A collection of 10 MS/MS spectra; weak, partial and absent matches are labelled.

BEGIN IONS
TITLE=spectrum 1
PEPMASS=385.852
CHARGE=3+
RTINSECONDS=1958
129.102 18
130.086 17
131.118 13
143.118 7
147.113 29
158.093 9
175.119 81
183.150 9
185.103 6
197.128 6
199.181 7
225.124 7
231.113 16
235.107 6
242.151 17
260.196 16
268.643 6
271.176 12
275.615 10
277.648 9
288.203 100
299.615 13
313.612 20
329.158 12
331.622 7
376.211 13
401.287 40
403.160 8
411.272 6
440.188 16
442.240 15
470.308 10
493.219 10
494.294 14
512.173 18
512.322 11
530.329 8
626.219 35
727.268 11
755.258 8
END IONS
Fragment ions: 175.119 y1+, 288.203 y2+, 401.287 y3+, 530.329 y4+, 242.151 b2+, 512.173 b4+, 626.219 b5+, 755.258 b6+, 158.093 y1-NH3+, 271.176 y2-NH3+, 512.322 y4-H2O+, 225.124 b2-NH3+, 727.268 a6+
ID: LQMDNELLR with an aluminium ion in place of three protons (+23.958 Da) (unlocalised)
Conf.: strong
Protein: Upstream stimulatory factor 2 (USF2, Q15853); Neutral mass: 1154.534 Da

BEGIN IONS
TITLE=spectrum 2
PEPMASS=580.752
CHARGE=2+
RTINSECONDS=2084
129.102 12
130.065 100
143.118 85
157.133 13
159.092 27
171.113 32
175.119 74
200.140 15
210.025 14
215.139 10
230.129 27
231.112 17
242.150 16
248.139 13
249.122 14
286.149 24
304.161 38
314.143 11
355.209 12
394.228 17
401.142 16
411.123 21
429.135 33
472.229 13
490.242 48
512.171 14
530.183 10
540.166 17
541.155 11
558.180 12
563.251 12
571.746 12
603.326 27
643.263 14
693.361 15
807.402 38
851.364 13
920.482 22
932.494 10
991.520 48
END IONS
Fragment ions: 175.119 y1+, 304.161 y2+, 490.242 y3+, 603.326 y4+, 429.135 b3+, 558.180 b4+, 286.149 y2-H2O+, 472.229 y3-H2O+, 411.123 b3-H2O+, 540.166 b4-H2O+, 541.155 b4-NH3+, 248.139 a2+, 401.142 a3+, 530.183 a4+, 571.746 precursor-H2O++, 159.092 imm. W
ID: QFEEIWER plus an aluminium ion in place of three protons (+23.958 Da), site not determined
Conf.: strong
Protein: Unconventional myosin-VI (MYO6, Q9UM54); Neutral mass: 1159.489 Da

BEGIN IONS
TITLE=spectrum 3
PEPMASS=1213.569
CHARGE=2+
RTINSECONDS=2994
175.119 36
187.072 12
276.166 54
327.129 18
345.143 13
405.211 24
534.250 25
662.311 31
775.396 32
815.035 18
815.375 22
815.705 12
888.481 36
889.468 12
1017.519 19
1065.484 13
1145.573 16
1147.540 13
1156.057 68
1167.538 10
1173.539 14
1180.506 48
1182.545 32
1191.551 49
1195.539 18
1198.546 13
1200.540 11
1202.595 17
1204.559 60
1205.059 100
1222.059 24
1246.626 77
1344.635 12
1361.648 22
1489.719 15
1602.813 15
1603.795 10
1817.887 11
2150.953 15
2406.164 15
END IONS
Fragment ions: 175.119 y1+, 276.166 y2+, 405.211 y3+, 534.250 y4+, 662.311 y5+, 775.396 y6+, 888.481 y7+, 1017.519 y8+, 1145.573 y9+, 1246.626 y10+, 1361.648 y11+, 1489.719 y12+, 1602.813 y13+, 1817.887 y15+, 1156.057 y20++, 187.072 b2+, 345.143 b4+, 1065.484 b10+, 1180.506 b11+, 2150.953 b19+, 1344.635 y11-NH3+, 1147.540 y20-NH3++, 327.129 b4-H2O+, 1204.559 precursor-H2O++, 1205.059 precursor-NH3++
ID: DAASLESQLQDTQELLQEETR with a sodium ion in place of a proton (+21.982 Da); the site is not settled
Conf.: strong
Protein: Myosin-10 (MYH10, P35580); Neutral mass: 2425.123 Da

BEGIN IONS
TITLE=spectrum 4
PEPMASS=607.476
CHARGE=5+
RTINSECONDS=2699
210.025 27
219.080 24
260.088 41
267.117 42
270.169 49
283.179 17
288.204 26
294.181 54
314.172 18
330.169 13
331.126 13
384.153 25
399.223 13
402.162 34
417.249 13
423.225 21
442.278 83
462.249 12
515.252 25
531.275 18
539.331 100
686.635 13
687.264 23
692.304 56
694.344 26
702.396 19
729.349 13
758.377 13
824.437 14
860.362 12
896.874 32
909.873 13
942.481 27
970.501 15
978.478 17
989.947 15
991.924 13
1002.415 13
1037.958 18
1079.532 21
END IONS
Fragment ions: 442.278 y4+, 539.331 y5+, 270.169 y5++, 702.396 y6+, 896.874 y15++, 1037.958 y18++, 692.304 y18+++, 260.088 b3+, 331.126 b4+, 402.162 b5+, 515.252 b6+, 729.349 b8+, 991.924 b19++, 384.153 b5-H2O+, 283.179 internal-PGK, 399.223 internal-AIVD
ID: SGDAAIVDMVPGKPMC(cam)VESFSDYPPLGR plus a calcium ion in place of two protons (+37.947 Da), site not determined
Conf.: weak
Neutral mass: 3032.344 Da

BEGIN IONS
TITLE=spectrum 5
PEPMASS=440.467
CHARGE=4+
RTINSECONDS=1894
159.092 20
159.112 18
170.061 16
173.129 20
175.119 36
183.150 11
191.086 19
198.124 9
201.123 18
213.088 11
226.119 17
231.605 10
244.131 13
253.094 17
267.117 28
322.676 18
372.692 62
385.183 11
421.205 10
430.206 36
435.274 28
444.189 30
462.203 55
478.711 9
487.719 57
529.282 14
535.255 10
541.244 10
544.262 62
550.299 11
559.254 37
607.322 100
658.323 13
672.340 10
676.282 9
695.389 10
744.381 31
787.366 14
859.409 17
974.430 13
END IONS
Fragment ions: 175.119 y1+, 435.274 y3+, 550.299 y4+, 607.322 y5+, 744.381 y6+, 372.692 y6++, 859.409 y7+, 430.206 y7++, 974.430 y8+, 487.719 y8++, 544.262 y9++, 462.203 b4+, 231.605 b4++, 559.254 b5+, 672.340 b6+, 421.205 y7-H2O++, 478.711 y8-H2O++, 535.255 y9-H2O++, 444.189 b4-H2O+, 541.244 b5-H2O+, 191.086 a2+, 213.088 internal-DP, 244.131 internal-KD, 253.094 internal-DH
ID: SMKDPLLDDHGDFIR
Conf.: very strong
Modified residues: none; Intensity explained: 74%; Bonds covered: 10 of 14; Protein: Unconventional myosin-VI (MYO6, Q9UM54); Neutral mass: 1757.839 Da; Residues the ladder does not order: S1-D4, F13-I14

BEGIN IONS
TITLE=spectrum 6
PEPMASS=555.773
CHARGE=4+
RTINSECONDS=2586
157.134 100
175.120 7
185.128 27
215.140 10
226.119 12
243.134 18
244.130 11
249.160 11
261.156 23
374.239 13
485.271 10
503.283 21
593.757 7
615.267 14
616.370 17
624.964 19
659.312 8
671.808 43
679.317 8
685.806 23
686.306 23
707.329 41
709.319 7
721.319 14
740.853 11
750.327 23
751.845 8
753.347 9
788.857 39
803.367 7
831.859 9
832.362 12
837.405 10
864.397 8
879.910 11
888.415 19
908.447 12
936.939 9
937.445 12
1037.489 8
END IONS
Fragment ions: none
ID: no reliable match
Neutral mass: 2219.063 Da

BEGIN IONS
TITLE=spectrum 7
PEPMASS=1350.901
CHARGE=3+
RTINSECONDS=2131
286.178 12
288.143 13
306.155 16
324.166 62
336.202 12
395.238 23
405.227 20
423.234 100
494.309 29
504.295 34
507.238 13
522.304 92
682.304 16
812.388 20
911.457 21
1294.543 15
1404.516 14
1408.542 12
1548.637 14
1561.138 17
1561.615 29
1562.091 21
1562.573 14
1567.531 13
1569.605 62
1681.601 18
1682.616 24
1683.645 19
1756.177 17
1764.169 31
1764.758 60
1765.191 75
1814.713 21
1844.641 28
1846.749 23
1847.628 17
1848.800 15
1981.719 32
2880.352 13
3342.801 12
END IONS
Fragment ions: 1404.516 y12+, 1567.531 y13+, 1681.601 y14+, 1844.641 y15+, 1981.719 y16+, 1569.605 y27++, 1764.169 y30++, 324.166 b3+, 423.234 b4+, 522.304 b5+, 911.457 b8+, 306.155 b3-H2O+, 405.227 b4-H2O+, 504.295 b5-H2O+, 395.238 a4+, 494.309 a5+, 1682.616 y14+ 13C
ID: HSVVVPYEPPEVGSDC(cam)TTIHYNYMC(cam)NSSC(cam)MGGMNR as its M+2 isotope
Conf.: strong
Modified residues: carbamidomethylation on C16, carbamidomethylation on C25 and carbamidomethylation on C29; Intensity explained: 56%; Bonds covered: 9 of 34; Protein: Cellular tumor antigen p53 (TP53, P04637); Neutral mass: 4049.681 Da (M+2 peak); Residues the ladder does not order: H1-V3, P6-E8, P9-I19, M24-R35

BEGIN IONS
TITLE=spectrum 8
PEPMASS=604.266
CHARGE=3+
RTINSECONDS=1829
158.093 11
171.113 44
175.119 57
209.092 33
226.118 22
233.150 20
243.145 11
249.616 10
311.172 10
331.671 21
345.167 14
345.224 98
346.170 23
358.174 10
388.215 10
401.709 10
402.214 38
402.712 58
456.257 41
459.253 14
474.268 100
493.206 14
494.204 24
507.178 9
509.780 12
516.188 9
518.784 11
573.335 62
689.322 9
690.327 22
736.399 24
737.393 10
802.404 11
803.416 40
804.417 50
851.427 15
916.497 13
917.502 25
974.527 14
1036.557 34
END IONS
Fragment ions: none
ID: unknown
Neutral mass: 1809.776 Da

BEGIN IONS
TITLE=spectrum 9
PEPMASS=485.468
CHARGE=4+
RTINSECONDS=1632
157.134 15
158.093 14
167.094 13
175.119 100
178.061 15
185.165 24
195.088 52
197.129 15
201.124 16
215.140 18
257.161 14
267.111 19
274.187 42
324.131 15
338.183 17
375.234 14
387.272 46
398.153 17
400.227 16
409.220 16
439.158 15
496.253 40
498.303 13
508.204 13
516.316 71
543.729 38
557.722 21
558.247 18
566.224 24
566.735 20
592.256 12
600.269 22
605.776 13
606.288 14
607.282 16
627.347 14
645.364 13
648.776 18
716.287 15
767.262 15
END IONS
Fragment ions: 175.119 y1+, 338.183 y2+, 409.220 y3+, 496.253 y4+, 605.776 y10++, 267.111 b2+, 398.153 b3+, 592.256 b5+, 158.093 y1-NH3+
ID: HEMPPHIYAISESAYR with a calcium ion in place of two protons (+37.947 Da); the site is not settled
Conf.: strong
Protein: Myosin-10 (MYH10, P35580); Neutral mass: 1937.843 Da

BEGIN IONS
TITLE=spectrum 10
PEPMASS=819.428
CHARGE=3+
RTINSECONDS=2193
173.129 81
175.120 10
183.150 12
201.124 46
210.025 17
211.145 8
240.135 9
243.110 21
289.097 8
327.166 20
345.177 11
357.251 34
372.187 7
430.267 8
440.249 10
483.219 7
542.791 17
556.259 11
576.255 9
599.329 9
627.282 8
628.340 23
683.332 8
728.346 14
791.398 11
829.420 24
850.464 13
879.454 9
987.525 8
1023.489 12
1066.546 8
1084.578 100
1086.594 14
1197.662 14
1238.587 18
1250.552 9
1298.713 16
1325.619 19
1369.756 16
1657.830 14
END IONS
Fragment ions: 357.251 y3+, 850.464 y8+, 987.525 y9+, 1084.578 y10+, 542.791 y10++, 1197.662 y11+, 599.329 y11++, 1298.713 y12+, 1369.756 y13+, 1657.830 y16+, 829.420 y16++, 201.124 b2+, 345.177 b4+, 327.166 b4-H2O+, 440.249 b5-H2O+, 683.332 b7-NH3+, 173.129 a2+, 183.150 internal-LP-CO, 211.145 internal-LP, 243.110 internal-NQ, 289.097 internal-GC(cam)A, 372.187 internal-SGLN
ID: SLSGLNQVGC(cam)AATLPHSSAFTPLK
Conf.: strong
Modified residues: carbamidomethylation on C10; Intensity explained: 69%; Bonds covered: 10 of 23; Protein: DISP complex protein LRCH3 (LRCH3, Q96II8); Neutral mass: 2455.262 Da; Residues the ladder does not order: S1-L2, S3-G4, L5-V8, G9-A11, S17-T21, P22-K24

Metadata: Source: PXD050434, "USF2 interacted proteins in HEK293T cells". Species of origin: Homo sapiens. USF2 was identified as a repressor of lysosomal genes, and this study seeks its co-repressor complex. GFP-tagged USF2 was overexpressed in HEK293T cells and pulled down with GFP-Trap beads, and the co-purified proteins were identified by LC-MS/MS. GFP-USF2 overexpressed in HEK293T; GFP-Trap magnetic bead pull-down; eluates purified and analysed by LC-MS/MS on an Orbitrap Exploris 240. Experimental condition: strain: HEK293T; material: cells; genotype: overexpression of GFP-USF2; treatment: GFP-Trap pull-down (bait GFP-USF2); extract: GFP-Trap eluate. Proteins were subjected to digestion with trypsin. For these measurements the instrument was Orbitrap Exploris 240 and fragmentation was done by HCD.